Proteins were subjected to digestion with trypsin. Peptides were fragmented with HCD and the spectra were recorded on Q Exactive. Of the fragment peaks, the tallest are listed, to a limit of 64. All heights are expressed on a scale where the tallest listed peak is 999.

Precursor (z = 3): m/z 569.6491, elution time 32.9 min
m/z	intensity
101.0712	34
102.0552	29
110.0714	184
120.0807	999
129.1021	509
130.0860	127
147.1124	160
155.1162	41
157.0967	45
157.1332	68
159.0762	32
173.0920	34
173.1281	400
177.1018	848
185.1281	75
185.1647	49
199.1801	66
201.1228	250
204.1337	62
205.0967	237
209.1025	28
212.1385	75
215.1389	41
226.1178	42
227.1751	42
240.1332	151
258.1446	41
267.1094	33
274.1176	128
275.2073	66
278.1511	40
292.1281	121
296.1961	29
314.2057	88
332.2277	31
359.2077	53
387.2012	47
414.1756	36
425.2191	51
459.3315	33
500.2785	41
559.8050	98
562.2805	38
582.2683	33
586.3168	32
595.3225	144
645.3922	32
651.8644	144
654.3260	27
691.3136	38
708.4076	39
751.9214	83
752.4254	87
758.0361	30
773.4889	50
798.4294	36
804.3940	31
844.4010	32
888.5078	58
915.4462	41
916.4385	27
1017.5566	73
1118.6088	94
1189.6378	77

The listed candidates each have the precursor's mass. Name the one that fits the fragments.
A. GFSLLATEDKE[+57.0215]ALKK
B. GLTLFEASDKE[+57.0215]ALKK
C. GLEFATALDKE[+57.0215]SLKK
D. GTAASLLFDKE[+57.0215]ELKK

Answer: A

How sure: 0.85
Annotated peaks: 102.06 imm(E) | 120.08 imm(F) | 129.10 y1-18 | 130.09 y1-17 | 147.11 y1 | 157.13 internal LA-28 | 173.09 internal AT | 173.13 internal SL-28 | 177.10 a2 | 185.13 internal LA | 199.18 internal LL-28 | 201.12 internal SL | 205.10 b2 | 227.18 internal LL | 274.12 b3-18 | 275.21 y2 | 292.13 b3 | 296.20 internal SLL-18 | 314.21 internal SLL | 387.20 b4-18 | 459.33 y4 | 559.81 y9^2+ | 586.32 y10-18^2+ | 595.32 y10^2+ | 645.39 y5 | 651.86 y11^2+ | 708.41 y12^2+ | 751.92 y13^2+ | 752.43 y13^2+ 13C | 773.49 y6 | 888.51 y7 | 916.44 b9-18 | 1017.56 y8 | 1118.61 y9 | 1189.64 y10